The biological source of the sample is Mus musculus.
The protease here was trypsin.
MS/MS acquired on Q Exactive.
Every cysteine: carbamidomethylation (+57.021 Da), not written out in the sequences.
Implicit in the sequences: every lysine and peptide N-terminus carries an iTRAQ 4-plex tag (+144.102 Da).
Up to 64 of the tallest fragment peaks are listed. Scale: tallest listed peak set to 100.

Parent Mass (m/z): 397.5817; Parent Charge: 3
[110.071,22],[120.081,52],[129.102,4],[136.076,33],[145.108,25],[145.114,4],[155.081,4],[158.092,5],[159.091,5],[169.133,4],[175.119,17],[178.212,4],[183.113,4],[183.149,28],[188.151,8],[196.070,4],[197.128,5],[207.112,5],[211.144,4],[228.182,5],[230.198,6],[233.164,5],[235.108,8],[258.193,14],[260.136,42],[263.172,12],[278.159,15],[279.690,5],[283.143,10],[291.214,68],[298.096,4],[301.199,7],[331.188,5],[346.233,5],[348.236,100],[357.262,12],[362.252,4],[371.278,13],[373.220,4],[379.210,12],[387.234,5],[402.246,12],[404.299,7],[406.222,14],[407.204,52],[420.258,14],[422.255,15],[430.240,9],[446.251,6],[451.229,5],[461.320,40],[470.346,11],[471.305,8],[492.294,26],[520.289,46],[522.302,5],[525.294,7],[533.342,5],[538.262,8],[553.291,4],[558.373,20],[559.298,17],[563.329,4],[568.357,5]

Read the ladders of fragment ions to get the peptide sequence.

A precursor at m/z 397.5817 with charge 3+ means a neutral mass of 1189.723 Da.

Reading from the C-terminal end, the y series starts at water plus a proton (19.018):
y1 291.214: +272.196 = K(+144.10)
y2 348.236: +57.022 = G
y3 461.320: +113.084 = L/I
y4 558.373: +97.053 = P
Difference between MH+ and the last y ion: 632.36 = a gap (residues unknown)

b series | from N-terminus | start H+ (1.007):
b1 260.136: +259.129 = D with the terminal +144.10
b2 407.204: +147.068 = F
b3 520.289: +113.085 = L/I

b 520.289 plus y 558.373 differs from the neutral mass plus two protons by 113.08 = L/I

For the matched peptide, DFLIPIGK, the calculated mass is 1189.731 Da. The ladders do not distinguish L from I.

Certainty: fairly confident, 90%
Annotated peaks:
* 348.236 = y2
* 291.214 = y1
* 407.204 = b2
* 120.081 = F immonium
* 520.289 = b3
* 260.136 = b1
* 461.320 = y3
* 183.149 = int. IP-CO
* 492.294 = a3
* 145.108 = cleaved tag
* 558.373 = y4
* 379.210 = a2
* 279.690 = y4 2+
* 211.144 = int. IP